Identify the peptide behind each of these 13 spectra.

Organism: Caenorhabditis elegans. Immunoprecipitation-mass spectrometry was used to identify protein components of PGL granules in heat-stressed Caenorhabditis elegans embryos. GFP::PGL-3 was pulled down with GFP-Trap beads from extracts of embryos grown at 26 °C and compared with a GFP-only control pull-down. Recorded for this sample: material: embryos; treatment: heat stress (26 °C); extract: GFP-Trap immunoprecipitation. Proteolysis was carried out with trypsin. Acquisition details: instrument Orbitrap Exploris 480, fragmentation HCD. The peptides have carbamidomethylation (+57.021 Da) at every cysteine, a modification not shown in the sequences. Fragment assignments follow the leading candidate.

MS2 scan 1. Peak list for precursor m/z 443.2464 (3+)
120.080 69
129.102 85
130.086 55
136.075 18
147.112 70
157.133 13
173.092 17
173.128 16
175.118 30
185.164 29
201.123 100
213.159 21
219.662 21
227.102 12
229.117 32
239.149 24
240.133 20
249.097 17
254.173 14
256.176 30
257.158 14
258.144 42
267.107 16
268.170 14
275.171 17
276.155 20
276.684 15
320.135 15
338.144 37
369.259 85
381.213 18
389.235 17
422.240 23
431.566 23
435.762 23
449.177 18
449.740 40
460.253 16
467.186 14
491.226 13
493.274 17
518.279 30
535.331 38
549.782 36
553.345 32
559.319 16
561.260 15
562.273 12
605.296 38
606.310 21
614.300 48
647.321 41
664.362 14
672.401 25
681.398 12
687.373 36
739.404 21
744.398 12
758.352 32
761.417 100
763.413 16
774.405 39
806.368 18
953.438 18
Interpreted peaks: y1 +K 147.112, y2 +E 276.155, y3 +I 389.235, y4 +E 518.279, y5 +E 647.321, b2 +VR 256.176, b3 +L 369.259, b5 +PS 553.345, b6 +Q 681.398, y1-H2O 129.102, y1-NH3 130.086, y2-H2O 258.144, y6-NH3 758.352, y10-NH3(2+) 606.310, b2-NH3 239.149, b2-NH3(2+) 120.080, b5-H2O 535.331, b5-H2O(2+) 268.170, parent(2+) 664.362
Best candidate: VRLPSQEEIEK, probability 99%

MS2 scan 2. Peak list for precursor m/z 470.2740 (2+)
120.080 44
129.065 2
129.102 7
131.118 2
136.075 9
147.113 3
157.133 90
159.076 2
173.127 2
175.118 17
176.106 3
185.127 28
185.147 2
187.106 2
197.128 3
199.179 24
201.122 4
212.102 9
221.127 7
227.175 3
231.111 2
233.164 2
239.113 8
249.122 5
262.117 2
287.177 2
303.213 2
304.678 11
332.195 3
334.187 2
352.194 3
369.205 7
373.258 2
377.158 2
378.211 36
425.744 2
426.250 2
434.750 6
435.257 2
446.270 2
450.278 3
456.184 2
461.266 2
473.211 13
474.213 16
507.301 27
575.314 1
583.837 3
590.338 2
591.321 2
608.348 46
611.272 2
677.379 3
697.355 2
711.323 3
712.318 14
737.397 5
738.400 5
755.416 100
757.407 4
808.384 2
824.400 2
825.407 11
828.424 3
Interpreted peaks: y1 +R 175.118, y2 +K 303.213, y3 +F 450.278, y4 +G 507.301, y5 +T 608.348, y5(2+) 304.678, y6 +F 755.416, y6(2+) 378.211, y7(2+) +I 434.750, b2 +AI 185.127, b3 +F 332.195, y5-H2O 590.338, y5-NH3 591.321, y6-H2O(2+) 369.205, y7-H2O(2+) 425.744, a2 157.133, parent-H2O(2+) 461.266, int(TG) 159.076, int(FT-CO) 221.127, int(FT-H2O) 231.111, int(FT) 249.122, imm. F 120.080
Best candidate: AIFTGFKR, probability 99%

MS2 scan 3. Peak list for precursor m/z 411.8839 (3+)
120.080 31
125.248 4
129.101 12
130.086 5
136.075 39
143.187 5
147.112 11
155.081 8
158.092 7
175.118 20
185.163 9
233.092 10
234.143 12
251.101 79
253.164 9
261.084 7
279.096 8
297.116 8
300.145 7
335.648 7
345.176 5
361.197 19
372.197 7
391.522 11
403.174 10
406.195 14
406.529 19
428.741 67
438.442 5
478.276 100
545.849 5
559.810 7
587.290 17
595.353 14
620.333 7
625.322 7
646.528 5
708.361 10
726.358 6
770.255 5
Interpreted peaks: y1 +R 175.118, y2 +W 361.197, y4 +PE 587.290, y5(2+) +R 372.197, y6(2+) +I 428.741, y7(2+) +V 478.276, y8(2+) +Y 559.810, b2 +DY 279.096, y1-NH3 158.092, y5-NH3 726.358, b2-H2O 261.084, a2 251.101, imm. Y 136.075
Best candidate: DYVIRPEWR, probability 99%

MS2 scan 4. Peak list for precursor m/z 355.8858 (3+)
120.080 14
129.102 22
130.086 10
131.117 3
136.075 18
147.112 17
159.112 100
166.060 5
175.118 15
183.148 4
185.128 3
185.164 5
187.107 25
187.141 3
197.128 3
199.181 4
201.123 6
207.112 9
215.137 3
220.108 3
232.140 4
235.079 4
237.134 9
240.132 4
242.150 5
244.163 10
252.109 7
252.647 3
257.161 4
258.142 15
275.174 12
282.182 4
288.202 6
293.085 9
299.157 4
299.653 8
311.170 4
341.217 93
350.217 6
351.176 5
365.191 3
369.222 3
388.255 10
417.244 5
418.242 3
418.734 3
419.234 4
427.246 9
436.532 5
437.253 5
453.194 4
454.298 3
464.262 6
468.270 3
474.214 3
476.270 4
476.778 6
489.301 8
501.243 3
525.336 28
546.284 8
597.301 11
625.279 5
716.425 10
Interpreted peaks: y1 +K 147.112, y2 +Q 275.174, y3 +L 388.255, y4 +T 489.301, y6 +NL 716.425, y7(2+) +H 427.246, y8(2+) +V 476.778, b3 +LVH 350.217, b4 +N 464.262, y1-H2O 129.102, y1-NH3 130.086, y2-H2O 257.161, y2-NH3 258.142, y7-H2O(2+) 418.242, y7-NH3(2+) 418.734, y8-NH3(2+) 468.270, a2 185.164
Best candidate: LVHNLTLQK, probability 99%

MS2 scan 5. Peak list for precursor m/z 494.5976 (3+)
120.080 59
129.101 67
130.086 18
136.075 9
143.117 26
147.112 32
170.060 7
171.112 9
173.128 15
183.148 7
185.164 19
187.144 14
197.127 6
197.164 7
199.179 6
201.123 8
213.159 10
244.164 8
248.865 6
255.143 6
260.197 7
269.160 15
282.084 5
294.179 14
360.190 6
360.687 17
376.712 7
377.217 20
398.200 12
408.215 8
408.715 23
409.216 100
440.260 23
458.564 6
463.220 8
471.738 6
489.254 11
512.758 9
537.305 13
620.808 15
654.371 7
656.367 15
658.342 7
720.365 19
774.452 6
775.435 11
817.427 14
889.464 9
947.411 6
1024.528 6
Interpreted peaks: y1 +K 147.112, y2 +F 294.179, y8 1024.528, y8(2+) 512.758, y10(2+) +TD 620.808, b6 658.342, b7(2+) +H 398.200, b8(2+) +F 471.738, y1-H2O 129.101, y1-NH3 130.086, b8-NH3(2+) 463.220, imm. F 120.080
Best candidate: KLTDAEHFVFFK, probability 99%

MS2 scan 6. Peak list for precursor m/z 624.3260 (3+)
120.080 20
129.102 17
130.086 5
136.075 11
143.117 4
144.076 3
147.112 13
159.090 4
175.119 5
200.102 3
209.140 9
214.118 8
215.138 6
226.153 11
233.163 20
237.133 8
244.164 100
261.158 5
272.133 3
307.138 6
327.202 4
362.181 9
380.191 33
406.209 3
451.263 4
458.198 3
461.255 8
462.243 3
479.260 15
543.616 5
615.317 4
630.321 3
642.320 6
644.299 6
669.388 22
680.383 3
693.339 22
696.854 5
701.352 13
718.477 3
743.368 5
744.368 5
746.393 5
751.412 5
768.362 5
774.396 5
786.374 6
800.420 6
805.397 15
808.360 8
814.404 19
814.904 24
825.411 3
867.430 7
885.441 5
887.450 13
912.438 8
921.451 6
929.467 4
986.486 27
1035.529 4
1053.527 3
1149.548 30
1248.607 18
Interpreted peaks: y1 +K 147.112, y2 +P 244.164, y5 +DRD 630.321, y6 +A 701.352, y7 +V 800.420, y8 +S 887.450, y12(2+) 615.317, y13(2+) +Y 696.854, y14(2+) +V 746.393, y15(3+) +H 543.616, b3 +ELH 380.191, b4 +V 479.260, b5 +Y 642.320, b7 +GS 786.374, b8 +V 885.441, b15(2+) 814.404, y1-H2O 129.102, y1-NH3 130.086, y2-H2O 226.153, b3-H2O 362.181, b4-H2O 461.255, b7-H2O 768.362, b8-H2O 867.430, b10-H2O 1053.527, b15-H2O(2+) 805.397, a2 215.138, a4 451.263, int(HV-CO) 209.140, int(HV) 237.133, int(DR) 272.133, int(ADRD) 458.198, imm. Y 136.075, b15(2+) isotope 814.904
Best candidate: ELHVYGSVVSVADRDPK, probability 99%

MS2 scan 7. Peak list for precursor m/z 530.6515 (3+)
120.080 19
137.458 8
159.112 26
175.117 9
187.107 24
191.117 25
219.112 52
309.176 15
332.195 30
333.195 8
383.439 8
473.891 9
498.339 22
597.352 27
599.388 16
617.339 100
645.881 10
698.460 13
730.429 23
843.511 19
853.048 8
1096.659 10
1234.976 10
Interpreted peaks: y1 +R 175.117, y4 +PIL 498.339, y5 +T 599.388, y6 +V 698.460, y10 1096.659, y11(2+) +P 597.352, y12(2+) +P 645.881, b2 +SV 187.107, a2 159.112, imm. F 120.080
Best candidate: SVLPPPGPFVTPILR, probability 99%

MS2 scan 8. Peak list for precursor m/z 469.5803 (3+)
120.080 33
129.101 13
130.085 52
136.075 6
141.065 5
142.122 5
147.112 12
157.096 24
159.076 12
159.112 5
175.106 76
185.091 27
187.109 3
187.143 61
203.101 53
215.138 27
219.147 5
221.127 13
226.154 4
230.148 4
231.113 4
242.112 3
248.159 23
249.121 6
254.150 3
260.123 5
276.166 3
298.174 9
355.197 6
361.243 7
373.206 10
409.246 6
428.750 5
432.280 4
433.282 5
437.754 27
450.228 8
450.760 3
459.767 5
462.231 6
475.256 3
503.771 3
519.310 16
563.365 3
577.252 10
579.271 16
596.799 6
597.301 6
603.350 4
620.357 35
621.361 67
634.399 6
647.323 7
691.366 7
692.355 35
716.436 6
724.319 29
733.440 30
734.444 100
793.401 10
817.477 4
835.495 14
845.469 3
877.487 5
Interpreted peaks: y1 +K 147.112, y4 +FLR 563.365, y5 +A 634.399, y7 +NE 877.487, y8(2+) +E 503.771, y10(2+) +GE 596.799, y11(2+) +T 647.323, b2 +LT 215.138, y1-H2O 129.101, y1-NH3 130.085, b3-H2O 254.150, a2 187.143, imm. F 120.080, y10(2+) isotope 597.301
Best candidate: LTGEENEAFLRK, probability 99%

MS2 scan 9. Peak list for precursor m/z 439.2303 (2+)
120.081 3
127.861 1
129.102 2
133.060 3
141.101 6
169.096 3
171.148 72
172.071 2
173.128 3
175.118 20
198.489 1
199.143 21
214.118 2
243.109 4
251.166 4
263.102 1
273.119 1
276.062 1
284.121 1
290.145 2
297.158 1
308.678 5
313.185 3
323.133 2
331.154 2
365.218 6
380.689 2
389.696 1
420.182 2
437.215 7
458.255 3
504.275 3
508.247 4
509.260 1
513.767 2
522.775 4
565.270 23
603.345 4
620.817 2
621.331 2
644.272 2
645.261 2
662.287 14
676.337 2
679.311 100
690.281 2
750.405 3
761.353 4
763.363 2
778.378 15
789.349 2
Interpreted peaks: y1 +R 175.118, y2 +D 290.145, y3 +F 437.215, y4 +A 508.247, y5 +G 565.270, y6 +N 679.311, y7 +V 778.378, y7(2+) 389.696, b2 +VV 199.143, b3 +N 313.185, y2-NH3 273.119, y3-NH3 420.182, y6-NH3 662.287, y6-H2O(2+) 331.154, y7-NH3 761.353, y7-H2O(2+) 380.689, a2 171.148, int(NG) 172.071, int(VN) 214.118, int(NGA) 243.109, int(FD) 263.102, imm. F 120.081
Best candidate: VVNGAFDR, probability 99%

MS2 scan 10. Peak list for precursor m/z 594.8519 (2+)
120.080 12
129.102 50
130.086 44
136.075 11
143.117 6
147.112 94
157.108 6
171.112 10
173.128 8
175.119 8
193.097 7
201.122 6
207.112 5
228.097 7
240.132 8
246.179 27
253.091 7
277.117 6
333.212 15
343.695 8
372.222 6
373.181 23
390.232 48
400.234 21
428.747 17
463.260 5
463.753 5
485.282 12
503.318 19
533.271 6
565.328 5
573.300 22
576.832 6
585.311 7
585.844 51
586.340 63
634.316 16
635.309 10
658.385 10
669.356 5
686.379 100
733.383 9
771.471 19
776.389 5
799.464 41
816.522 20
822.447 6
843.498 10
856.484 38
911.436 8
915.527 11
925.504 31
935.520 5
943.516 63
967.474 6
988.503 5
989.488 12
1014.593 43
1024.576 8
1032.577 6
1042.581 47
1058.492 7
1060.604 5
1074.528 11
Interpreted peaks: y1 +K 147.112, y2 +V 246.179, y3 +S 333.212, y4 +G 390.232, y5 +I 503.318, y8 +SLL 816.522, y10 +TD 1032.577, b3 +RTD 373.181, b5 +SL 573.300, b6 +L 686.379, b6(2+) 343.695, b7 +I 799.464, b7(2+) 400.234, b8 +G 856.484, b8(2+) 428.747, b9 +S 943.516, b10 +V 1042.581, y1-H2O 129.102, y1-NH3 130.086, y4-H2O 372.222, b6-NH3 669.356, b9-H2O 925.504, b9-H2O(2+) 463.260, b9-NH3(2+) 463.753, b10-H2O 1024.576, a6 658.385, a7 771.471, a9 915.527, a10 1014.593, parent-H2O(2+) 585.844, parent-NH3(2+) 586.340, int(IG-CO) 143.117, int(IG) 171.112, int(SL-CO) 173.128, int(SL) 201.122
Best candidate: RTDSLLIGSVK, probability 99%

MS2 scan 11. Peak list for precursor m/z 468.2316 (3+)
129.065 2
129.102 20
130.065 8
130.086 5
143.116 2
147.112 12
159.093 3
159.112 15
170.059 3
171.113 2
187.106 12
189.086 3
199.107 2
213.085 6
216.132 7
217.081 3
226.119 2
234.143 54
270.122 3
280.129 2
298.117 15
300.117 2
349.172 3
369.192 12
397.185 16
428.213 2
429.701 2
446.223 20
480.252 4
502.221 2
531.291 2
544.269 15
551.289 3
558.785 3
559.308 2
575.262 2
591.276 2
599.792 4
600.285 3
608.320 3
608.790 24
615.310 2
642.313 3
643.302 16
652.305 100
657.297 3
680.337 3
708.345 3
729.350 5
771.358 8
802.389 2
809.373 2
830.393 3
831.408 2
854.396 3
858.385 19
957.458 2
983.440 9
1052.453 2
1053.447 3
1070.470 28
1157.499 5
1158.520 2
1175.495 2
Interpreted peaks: y1 +K 147.112, y2 +S 234.143, y3 +D 349.172, y4 +P 446.223, y5 +E 575.262, y7 +LN 802.389, y9(2+) +ER 544.269, y10(2+) +E 608.790, y11(2+) +S 652.305, b2 +VS 187.106, b8 957.458, y1-H2O 129.102, y1-NH3 130.086, y2-H2O 216.132, y4-H2O 428.213, y11-H2O(2+) 643.302, a2 159.112, int(SE-CO) 189.086, int(PD) 213.085, int(SE) 217.081, int(PDS) 300.117, int(SEER) 502.221
Best candidate: VSEERLNEPDSK, probability 99%

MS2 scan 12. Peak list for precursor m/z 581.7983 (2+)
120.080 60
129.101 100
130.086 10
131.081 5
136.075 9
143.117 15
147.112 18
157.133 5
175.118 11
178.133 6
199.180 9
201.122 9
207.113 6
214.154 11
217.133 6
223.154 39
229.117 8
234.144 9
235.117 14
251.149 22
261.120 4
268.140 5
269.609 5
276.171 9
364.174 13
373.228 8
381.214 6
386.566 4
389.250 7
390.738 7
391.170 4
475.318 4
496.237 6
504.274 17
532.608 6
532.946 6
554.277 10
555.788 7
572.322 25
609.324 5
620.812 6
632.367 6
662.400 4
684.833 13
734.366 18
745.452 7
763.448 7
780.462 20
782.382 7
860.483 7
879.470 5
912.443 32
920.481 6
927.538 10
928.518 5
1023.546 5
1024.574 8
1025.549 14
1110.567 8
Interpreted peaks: y1 +K 147.112, y2 +S 234.144, y3 +F 381.214, y4 +D 496.237, y5 +I 609.324, y8 +TAM 912.443, y9 +I 1025.549, b2 +HI 251.149, b5 +TAM 554.277, b7 +ID 782.382, y1-H2O 129.101, y1-NH3 130.086, y9-H2O(2+) 504.274, a2 223.154, imm. F 120.080
Best candidate: HITAMIDFSK, probability 99%

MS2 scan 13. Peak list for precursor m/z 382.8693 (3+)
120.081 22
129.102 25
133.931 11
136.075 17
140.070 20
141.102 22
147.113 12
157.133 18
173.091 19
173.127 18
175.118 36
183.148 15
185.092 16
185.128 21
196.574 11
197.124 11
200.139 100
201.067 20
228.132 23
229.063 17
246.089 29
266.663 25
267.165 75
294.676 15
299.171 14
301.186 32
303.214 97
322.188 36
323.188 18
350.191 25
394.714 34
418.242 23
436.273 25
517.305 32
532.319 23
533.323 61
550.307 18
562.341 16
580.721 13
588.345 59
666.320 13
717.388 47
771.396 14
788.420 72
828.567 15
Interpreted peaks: y1 +R 175.118, y2 +K 303.214, y3 +D 418.242, y4 +V 517.305, y5 +A 588.345, y5(2+) 294.676, y6 +E 717.388, y7 +A 788.420, y7(2+) 394.714, b2 +MN 246.089, y6-H2O(2+) 350.191, y7-NH3 771.396, b2-NH3 229.063, int(NLA) 299.171
Best candidate: MNLAEAVDKR, probability 99%